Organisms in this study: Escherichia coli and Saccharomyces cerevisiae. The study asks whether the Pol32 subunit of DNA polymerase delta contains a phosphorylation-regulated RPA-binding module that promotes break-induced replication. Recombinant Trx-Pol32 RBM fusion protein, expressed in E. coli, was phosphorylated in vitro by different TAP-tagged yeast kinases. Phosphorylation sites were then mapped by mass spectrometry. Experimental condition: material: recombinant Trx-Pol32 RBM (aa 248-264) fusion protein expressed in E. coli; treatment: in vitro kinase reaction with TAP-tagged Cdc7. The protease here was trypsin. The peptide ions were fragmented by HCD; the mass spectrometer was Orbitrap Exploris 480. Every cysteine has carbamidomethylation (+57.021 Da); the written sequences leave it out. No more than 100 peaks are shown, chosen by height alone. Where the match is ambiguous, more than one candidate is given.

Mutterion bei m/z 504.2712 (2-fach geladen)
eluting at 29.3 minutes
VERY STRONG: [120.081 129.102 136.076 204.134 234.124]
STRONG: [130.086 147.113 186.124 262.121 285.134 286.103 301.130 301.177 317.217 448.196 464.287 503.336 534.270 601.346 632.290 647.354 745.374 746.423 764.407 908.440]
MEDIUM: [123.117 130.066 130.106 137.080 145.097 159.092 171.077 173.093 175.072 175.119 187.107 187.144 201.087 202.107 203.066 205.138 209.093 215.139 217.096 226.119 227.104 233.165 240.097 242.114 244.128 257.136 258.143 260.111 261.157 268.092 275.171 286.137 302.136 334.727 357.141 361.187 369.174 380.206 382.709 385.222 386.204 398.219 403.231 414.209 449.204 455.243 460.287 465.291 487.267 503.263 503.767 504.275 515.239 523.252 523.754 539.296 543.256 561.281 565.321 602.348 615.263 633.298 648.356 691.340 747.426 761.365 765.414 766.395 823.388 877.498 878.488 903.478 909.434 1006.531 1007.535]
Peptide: NFVLMQQK (99%)
Mods: none
Error: +0.9 ppm
Explained intensity: 32%
Bond coverage: 6 of 7
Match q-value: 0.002
Neutral mass: 1006.528 Da
Fragment annotation: 129.10 y1-H2O; 234.12 a2; 120.08 imm(F); 647.35 y5; 147.11 y1; 130.09 y1-NH3; 746.42 y6; 262.12 b2; 534.27 y4; 386.20 y3-NH3; 361.19 b3; 385.22 y3-H2O; 258.14 y2-NH3; 747.43 y6 13C; 130.11 y1-H2O 13C; 275.17 y2; 1007.54 parent; 648.36 y5 13C; 403.23 y3
Probable co-eluting peptide: KDSTAELYHFIGK [z=3] - 204.13 y2; 244.13 b2; 317.22 y3; 464.29 y4; 601.35 y5; 632.29 b6; 745.37 b7; 764.41 y6; 877.50 y7; 908.44 b8; 1006.53 y8